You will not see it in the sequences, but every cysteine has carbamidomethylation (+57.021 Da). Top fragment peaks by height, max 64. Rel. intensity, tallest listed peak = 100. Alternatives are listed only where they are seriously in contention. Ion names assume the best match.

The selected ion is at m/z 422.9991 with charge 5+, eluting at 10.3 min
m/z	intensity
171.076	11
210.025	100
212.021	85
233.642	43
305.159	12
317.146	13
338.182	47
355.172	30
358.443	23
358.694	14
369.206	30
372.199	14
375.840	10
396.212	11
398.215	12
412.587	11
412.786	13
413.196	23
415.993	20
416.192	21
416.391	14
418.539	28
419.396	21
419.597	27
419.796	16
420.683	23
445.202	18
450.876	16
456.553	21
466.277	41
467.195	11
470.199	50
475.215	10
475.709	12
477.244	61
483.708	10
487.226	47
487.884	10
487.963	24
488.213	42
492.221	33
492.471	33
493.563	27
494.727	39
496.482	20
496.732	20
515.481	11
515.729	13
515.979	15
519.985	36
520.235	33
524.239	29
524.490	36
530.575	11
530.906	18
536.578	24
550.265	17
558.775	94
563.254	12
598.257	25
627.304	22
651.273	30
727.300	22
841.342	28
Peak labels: y3 = 466.277, y3 2+ = 233.642, y5 2+ = 369.206, y7 2+ = 477.244, y8 2+ = 558.775, y9 2+ = 627.304, y9 3+ = 418.539, y10 3+ = 456.553, b3 = 372.199, b4 = 487.226, y8-NH3 2+ = 550.265, b3-NH3 = 355.172, b4-NH3 = 470.199, b5-NH3 = 598.257, b6-NH3 = 727.300, b7-NH3 = 841.342, b7-H2O 2+ = 420.683, precursor-H2O 5+ = 419.396, precursor-NH3 5+ = 419.597, internal-TDRD = 488.213, precursor-NH3 5+ isotope = 419.796
Rank 1: QSRDQENHYTDRDYRK - 99%
Mods: none
Elemental formula: C86H131N31O32
Calculated mass: 2109.9576 Da
Precursor error: +0.7 ppm
Explained intensity: 42%
Backbone bonds with an ion: 8 of 15
Species: Homo sapiens
Neutral mass: 2109.959 Da
Stretches of unproven order: Q1-R3, Q5-E6, T10-D11, R12-D13, Y14-K16

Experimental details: Organisms in this study: Homo sapiens and Mus musculus. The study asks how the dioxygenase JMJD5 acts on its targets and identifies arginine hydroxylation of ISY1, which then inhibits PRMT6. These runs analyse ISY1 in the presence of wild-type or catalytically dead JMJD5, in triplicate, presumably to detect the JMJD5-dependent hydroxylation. Experimental condition: genotype: JMJD5 catalytically dead mutant. Digest: trypsin. Acquisition: HCD on Orbitrap Fusion Lumos.